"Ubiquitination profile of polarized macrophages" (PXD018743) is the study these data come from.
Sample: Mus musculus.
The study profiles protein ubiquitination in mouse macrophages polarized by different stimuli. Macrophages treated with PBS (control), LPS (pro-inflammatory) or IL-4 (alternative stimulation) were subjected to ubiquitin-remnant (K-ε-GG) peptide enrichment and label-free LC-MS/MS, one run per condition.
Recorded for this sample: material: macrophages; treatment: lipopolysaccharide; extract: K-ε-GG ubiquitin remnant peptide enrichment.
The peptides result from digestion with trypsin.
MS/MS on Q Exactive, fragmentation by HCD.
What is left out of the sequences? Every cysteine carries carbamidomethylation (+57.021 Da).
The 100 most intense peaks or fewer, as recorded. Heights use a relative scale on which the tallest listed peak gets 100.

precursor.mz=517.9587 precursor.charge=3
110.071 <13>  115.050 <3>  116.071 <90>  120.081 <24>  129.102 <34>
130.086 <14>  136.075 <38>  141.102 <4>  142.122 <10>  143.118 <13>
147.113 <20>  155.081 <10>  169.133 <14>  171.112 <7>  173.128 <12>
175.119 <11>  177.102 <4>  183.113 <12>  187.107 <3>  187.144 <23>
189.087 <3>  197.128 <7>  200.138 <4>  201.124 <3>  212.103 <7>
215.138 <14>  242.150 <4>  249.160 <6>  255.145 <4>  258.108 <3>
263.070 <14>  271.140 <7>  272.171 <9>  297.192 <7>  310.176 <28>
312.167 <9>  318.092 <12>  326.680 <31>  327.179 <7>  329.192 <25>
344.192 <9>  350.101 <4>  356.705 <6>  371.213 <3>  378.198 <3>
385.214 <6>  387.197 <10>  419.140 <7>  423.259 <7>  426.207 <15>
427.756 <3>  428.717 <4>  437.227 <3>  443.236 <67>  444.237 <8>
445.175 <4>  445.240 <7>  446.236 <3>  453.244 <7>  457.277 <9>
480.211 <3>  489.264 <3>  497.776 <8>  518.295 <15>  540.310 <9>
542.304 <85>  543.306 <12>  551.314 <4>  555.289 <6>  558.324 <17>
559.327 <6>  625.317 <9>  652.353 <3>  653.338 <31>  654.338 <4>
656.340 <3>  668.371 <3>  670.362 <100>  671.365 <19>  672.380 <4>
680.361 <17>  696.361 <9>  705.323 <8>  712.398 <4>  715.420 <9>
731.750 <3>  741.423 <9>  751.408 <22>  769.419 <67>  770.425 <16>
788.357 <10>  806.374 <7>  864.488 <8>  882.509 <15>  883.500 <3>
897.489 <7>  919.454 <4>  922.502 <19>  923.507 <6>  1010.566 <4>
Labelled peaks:
175.119  y_1 +R
272.171  y_2 +P
329.192  y_3 +G
443.236  y_4 +N
542.304  y_5 +V
670.362  y_6 +Q
897.489  y_9 +GGI
497.776  y_10^2+ +P
344.192  b_2 +TK[GG]
558.324  b_4 +TL
712.398  b_6 +PG
356.705  b_6^2+
769.419  b_7 +G
385.214  b_7^2+
882.509  b_8 +I
1010.566  b_9 +Q
255.145  y_2-NH3
312.167  y_3-NH3
426.207  y_4-NH3
653.338  y_6-NH3
489.264  y_10-NH3^2+
540.310  b_4-H2O
751.408  b_7-H2O
864.488  b_8-H2O
741.423  a_7
115.050  int GG
143.118  int GI-CO
155.081  int PG
171.112  int GI
187.144  int TL-CO
197.128  int TL-H2O
212.103  int PGG
215.138  int TL
242.150  int IQ
271.140  int VNG
453.244  int PGGIQ
457.277  int K[GG]TL
444.237  y_4 M+1
543.306  y_5 M+1
559.327  b_4 M+1
654.338  y_6-NH3 M+1
671.365  y_6 M+1
770.425  b_7 M+1
Plausible peptides: {"TK[GG]TLPGGIQVNGPR": "98%"}
Modified residues: a diglycine remnant of ubiquitin on K2
Formula: C66H114N22O21
Monoisotopic mass: 1550.8529 Da
Mass error: +0.9 ppm
Matched intensity: 54%
Protein: Guanylate-binding protein 5 (Gbp5, Q8CFB4)
Observed mass: 1550.854 Da